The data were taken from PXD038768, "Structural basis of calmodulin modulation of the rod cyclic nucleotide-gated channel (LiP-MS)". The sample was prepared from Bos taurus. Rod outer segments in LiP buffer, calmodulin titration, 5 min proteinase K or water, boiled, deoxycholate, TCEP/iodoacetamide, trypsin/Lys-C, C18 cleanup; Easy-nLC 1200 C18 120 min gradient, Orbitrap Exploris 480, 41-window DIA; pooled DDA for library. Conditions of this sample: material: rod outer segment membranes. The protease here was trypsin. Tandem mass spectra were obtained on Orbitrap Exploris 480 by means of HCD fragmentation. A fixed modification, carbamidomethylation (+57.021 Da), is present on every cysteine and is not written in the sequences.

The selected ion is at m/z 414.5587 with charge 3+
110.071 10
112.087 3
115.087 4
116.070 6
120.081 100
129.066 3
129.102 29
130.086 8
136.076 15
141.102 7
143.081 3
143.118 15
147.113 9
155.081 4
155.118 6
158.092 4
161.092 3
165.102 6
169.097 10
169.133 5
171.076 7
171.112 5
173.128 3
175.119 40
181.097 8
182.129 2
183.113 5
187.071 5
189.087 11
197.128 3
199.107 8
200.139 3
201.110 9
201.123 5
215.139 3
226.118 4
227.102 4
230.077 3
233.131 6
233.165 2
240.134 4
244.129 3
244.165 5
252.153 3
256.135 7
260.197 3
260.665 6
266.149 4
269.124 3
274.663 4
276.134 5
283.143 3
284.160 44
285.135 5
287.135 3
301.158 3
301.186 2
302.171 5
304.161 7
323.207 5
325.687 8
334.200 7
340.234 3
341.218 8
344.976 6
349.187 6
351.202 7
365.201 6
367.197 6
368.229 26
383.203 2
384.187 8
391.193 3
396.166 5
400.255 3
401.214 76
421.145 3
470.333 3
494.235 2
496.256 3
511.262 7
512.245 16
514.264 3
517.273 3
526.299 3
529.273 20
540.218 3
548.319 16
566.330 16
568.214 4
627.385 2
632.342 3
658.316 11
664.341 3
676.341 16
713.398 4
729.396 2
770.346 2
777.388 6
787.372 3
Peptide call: KAPAPTFQPER
Match probability: 0.99
Also possible: none in contention
Monoisotopic mass: 1240.6564 Da
Explained intensity: 57%
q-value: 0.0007
Protein's organism: Bos taurus
Neutral mass: 1240.654 Da
Specificity: one end was not made by the enzyme
Order not fixed by the main ion series: K1-A2, P3-A4
Ion assignments: R-17 immonium (112.087), F immonium (120.081), int AP-28 (141.102), y1-17 (158.092), int AP (169.097), int PT-28 (171.112), y1 (175.119), int PT-18 (181.097), b2-18 (182.129), b2-17 (183.113), int PT (199.107), b2 (200.139), y3(2+) (201.110), int QP (226.118), int PE (227.102), int APA (240.134), y4-18(2+) (256.135), int PAP (266.149), b6-18(2+) (274.663), int FQ (276.134), y2-17 (287.135), y2 (304.161), a4 (340.234), b4-17 (351.202), int PAPT (367.197), b4 (368.229), y3-18 (383.203), y3-17 (384.187), y3 (401.214), y4-18 (511.262), y4-17 (512.245), int PAPTF (514.264), y4 (529.273), b6-18 (548.319), b6 (566.330), y5 (676.341), b7 (713.398), y6 (777.388)